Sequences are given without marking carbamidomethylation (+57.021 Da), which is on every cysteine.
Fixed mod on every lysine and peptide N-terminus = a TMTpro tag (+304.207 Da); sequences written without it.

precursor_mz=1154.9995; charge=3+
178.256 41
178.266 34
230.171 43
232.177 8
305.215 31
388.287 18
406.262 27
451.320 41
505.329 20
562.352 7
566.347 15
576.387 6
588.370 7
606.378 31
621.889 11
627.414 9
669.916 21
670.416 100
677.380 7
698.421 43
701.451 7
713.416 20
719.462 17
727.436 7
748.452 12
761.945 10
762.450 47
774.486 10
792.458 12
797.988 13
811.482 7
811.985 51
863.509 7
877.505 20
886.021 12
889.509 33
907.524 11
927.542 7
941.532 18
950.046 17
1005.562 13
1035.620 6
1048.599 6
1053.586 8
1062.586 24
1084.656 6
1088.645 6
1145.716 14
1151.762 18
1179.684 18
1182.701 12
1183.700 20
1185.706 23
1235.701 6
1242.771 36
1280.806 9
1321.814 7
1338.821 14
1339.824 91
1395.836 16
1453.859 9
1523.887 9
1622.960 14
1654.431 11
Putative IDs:
  TVTIKEDQVMQQNPPKFDK	0.99
Modified residues: only the fixed ones | Elemental formula: C130[13C]28H260N30[15N]8O44S | Calculated monoisotopic mass: 3461.9699 Da | Precursor mass error: +2.0 ppm | Share of listed intensity explained: 69% | Bond coverage: 18 of 18 | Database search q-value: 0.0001 | Species: Mus musculus | Measured neutral mass: 3461.977 Da | Order not shown by the fragments: none
Fragment matches: 305.215 -> tag ion | 406.262 -> b1 | 451.320 -> y1 | 505.329 -> b2 | 562.352 -> KE internal | 566.347 -> y2 | 576.387 -> b5(2+) | 588.370 -> b3-H2O | 606.378 -> b3 | 621.889 -> y5(2+) | 627.414 -> PPK internal | 670.416 -> y6(2+) | 677.380 -> KED internal | 698.421 -> b7(2+) | 701.451 -> b4-H2O | 713.416 -> y3 | 719.462 -> b4 | 727.436 -> y7(2+) | 762.450 -> b8(2+) | 774.486 -> PPKF internal | 792.458 -> PKFD internal | 811.985 -> b9(2+) | 877.505 -> b10(2+) | 889.509 -> PPKFD internal | 941.532 -> b11(2+) | 1005.562 -> b12(2+) | 1053.586 -> b13-H2O(2+) | 1062.586 -> b13(2+) | 1145.716 -> y4 | 1151.762 -> b5 | 1242.771 -> y5 | 1280.806 -> b6 | 1321.814 -> y6-H2O | 1339.824 -> y6 | 1395.836 -> b7 | 1453.859 -> y7 | 1523.887 -> b8 | 1622.960 -> b9

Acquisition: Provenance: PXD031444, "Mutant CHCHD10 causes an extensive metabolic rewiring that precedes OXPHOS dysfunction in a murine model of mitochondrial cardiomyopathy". The sample material stems from Mus musculus. Conditions of this sample: material: heart. Protease used: trypsin. The spectra come from Orbitrap Fusion Lumos, and fragmentation was by HCD.